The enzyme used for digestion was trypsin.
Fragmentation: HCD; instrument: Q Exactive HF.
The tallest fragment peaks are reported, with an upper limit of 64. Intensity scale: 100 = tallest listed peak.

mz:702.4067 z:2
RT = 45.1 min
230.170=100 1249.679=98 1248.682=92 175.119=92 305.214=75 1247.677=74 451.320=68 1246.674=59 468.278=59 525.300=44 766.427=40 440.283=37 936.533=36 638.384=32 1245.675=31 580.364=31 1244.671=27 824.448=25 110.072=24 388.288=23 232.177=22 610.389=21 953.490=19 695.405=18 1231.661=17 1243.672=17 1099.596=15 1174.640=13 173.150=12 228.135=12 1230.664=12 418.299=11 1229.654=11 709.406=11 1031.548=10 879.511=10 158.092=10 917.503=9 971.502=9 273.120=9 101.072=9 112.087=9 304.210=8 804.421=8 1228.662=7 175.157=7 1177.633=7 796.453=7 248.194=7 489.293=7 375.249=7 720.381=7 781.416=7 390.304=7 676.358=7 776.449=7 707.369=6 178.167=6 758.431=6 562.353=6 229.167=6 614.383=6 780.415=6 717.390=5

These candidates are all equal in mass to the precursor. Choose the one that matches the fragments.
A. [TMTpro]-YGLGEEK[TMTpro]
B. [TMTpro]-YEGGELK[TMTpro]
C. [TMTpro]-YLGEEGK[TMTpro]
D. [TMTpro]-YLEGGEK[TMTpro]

A
For the b and y ions, the match counts are 12 for A, 4 for B, 6 for C and 6 for D.

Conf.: 99%
Identified fragments:
  228.14 int. GLG
  305.21 cleaved tag
  440.28 a1
  451.32 y1
  468.28 b1
  525.30 b2
  562.35 y2-H2O
  580.36 y2
  610.39 a3
  638.38 b3
  695.41 b4
  709.41 y3
  766.43 y4
  796.45 a5
  824.45 b5
  879.51 y5
  936.53 y6
  953.49 b6